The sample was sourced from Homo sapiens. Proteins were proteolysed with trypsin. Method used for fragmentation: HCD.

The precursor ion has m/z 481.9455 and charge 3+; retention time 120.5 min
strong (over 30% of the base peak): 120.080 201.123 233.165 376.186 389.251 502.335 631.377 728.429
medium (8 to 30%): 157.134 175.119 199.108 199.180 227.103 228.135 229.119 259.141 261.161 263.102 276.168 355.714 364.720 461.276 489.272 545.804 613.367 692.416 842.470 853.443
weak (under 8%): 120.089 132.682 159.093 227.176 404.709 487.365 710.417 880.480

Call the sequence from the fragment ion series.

Precursor m/z 481.9455 at 3+ works out to 1442.815 Da neutral mass.

y ions, from the C-terminus, starting at water plus a proton (19.018):
y1 175.119: +156.101 = R
y2 276.168: +101.049 = T
y3 389.251: +113.083 = L/I
y4 502.335: +113.084 = L/I
y5 631.377: +129.042 = E
y6 728.429: +97.052 = P
y7 842.470: +114.041 = N
Last y ion to MH+: 601.35 = residues left unassigned

Reading the b ions from the N-terminus, with a proton (1.007) as the start:
b2 261.161: +260.154 = a gap (could be F + L/I, in either order)
b3 376.186: +115.025 = D
b4 489.272: +113.086 = L/I

Given the precursor mass, the b ion at 489.272 and the y ion at 842.470 break bonds that are 113.09 apart: L/I

From these steps alone: [gap 260.154]DLLNPELLTR. Each L may be isoleucine.

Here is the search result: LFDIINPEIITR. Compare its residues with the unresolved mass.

Gap 260.154 -> LF (260.152)
The peptide's calculated mass is 1442.813 Da.

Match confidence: firm
Labelled peaks: 120.080 (immonium F); 175.119 (y1+); 199.108 (int. PE-CO); 199.180 (int. II-CO); 201.123 (int. DI-CO); 227.103 (int. PE); 227.176 (int. II); 228.135 (int. IN); 229.119 (int. DI); 233.165 (a2+); 259.141 (y2-NH3+); 261.161 (b2+); 263.102 (int. FD); 276.168 (y2+); 355.714 (y6-H2O++); 364.720 (y6++); 376.186 (b3+); 389.251 (y3+); 461.276 (a4+); 489.272 (b4+); 502.335 (y4+); 613.367 (y5-H2O+); 631.377 (y5+); 710.417 (y6-H2O+); 728.429 (y6+); 842.470 (y7+)